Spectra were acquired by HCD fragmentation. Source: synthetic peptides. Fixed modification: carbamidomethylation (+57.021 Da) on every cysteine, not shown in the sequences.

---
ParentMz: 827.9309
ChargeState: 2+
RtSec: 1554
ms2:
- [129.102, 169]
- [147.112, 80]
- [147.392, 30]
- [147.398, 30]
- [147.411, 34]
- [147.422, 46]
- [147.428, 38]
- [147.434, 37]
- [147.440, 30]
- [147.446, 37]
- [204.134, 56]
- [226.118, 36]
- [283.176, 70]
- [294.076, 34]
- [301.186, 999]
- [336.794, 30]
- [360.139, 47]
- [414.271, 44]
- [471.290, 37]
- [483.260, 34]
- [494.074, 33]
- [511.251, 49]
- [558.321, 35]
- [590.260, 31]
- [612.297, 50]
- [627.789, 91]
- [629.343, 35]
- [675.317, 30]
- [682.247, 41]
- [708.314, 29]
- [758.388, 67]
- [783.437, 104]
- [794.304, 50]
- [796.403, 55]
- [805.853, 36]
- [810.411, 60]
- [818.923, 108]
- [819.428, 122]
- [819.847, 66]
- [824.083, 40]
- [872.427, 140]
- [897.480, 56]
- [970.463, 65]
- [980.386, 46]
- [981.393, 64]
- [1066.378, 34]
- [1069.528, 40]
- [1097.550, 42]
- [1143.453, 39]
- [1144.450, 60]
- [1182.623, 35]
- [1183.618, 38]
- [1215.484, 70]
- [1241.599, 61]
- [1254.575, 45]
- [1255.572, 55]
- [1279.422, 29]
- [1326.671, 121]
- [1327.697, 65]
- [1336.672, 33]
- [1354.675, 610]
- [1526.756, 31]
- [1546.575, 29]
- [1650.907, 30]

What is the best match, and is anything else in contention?
LREMVENPQSGLPGK
P(correct): 0.99
Close rivals: -

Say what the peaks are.
147.112 y1
204.134 y2
301.186 y3
414.271 y4
471.290 y5
558.321 y6
783.437 y8
897.480 y9
629.343 b5
758.388 b6
872.427 b7
1097.550 b9
1241.599 b11
1354.675 b12
129.102 y1-H2O
283.176 y3-H2O
612.297 b11-H2O++
1336.672 b12-H2O
818.923 precursor-H2O++
819.428 precursor-NH3++
226.118 internal PQ

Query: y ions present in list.
y1, y2, y3, y4, y5, y6, y8 and y9.

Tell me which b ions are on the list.
b5, b6, b7, b9, b11 and b12.

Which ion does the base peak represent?
At m/z 301.186 the ion is y3, which denotes the last 3 residues (PGK), charge 1+.

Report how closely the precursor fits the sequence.
The expected m/z is 827.9327, making the error -2.2 ppm.